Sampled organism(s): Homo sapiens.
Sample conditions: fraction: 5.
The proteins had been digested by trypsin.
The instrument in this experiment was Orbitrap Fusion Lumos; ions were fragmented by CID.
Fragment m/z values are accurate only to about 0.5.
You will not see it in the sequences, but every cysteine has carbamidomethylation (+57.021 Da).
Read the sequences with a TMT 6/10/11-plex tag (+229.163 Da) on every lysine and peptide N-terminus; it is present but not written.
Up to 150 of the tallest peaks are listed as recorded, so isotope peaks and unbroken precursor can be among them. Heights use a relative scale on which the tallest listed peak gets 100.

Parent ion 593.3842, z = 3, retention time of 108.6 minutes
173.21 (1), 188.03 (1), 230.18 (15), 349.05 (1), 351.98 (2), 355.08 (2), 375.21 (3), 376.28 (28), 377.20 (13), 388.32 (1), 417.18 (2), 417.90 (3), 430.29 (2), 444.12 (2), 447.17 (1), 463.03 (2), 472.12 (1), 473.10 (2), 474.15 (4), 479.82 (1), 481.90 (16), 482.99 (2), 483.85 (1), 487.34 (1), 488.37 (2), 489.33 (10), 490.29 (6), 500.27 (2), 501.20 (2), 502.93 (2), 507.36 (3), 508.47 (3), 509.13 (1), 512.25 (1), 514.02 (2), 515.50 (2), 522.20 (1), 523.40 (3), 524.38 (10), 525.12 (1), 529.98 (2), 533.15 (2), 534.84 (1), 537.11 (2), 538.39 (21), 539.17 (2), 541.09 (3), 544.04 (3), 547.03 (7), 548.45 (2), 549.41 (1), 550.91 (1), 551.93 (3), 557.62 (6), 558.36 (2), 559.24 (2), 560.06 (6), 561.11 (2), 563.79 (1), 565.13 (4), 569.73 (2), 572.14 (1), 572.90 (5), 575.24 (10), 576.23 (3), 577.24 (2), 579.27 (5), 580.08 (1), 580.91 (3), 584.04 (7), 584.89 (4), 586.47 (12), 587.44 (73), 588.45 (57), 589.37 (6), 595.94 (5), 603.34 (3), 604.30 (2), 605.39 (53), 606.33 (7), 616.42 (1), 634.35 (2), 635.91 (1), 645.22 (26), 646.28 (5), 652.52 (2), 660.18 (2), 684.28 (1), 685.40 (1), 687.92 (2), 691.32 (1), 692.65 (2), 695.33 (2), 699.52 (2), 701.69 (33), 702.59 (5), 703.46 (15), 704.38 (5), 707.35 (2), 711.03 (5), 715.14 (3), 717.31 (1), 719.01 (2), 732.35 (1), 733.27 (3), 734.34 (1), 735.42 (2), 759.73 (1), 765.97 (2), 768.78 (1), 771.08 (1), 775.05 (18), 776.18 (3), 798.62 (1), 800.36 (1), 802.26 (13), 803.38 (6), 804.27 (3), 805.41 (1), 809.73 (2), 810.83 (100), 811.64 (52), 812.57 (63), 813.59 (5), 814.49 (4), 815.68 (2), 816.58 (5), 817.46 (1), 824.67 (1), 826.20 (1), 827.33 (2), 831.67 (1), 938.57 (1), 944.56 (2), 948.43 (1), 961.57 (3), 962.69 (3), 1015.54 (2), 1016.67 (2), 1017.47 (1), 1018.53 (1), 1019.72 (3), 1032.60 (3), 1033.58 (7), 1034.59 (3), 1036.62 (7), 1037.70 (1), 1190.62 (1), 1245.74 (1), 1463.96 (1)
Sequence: FLDKIDVIK, 99%
Mods: only the fixed ones
Molecular formula: C76[13C]12H147N14[15N]3O20
Backbone bonds with an ion: 7 of 8
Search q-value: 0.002
Organism: Homo sapiens
Measured neutral mass: 1777.131 Da
Cleavage: one end was not made by the enzyme
Peak identities: 376.28 = y1 | 489.33 = y2 | 588.45 = y3 | 703.46 = y4 | 816.58 = y5 | 701.69 = y8²⁺ | 605.39 = b3 | 481.90 = b4²⁺ | 538.39 = b5²⁺ | 595.94 = b6²⁺ | 645.22 = y7²⁺ or b7²⁺ | 589.37 = y3 M+1 | 606.33 = b3 M+1 | 704.38 = y4 M+1 | 817.46 = y5 M+1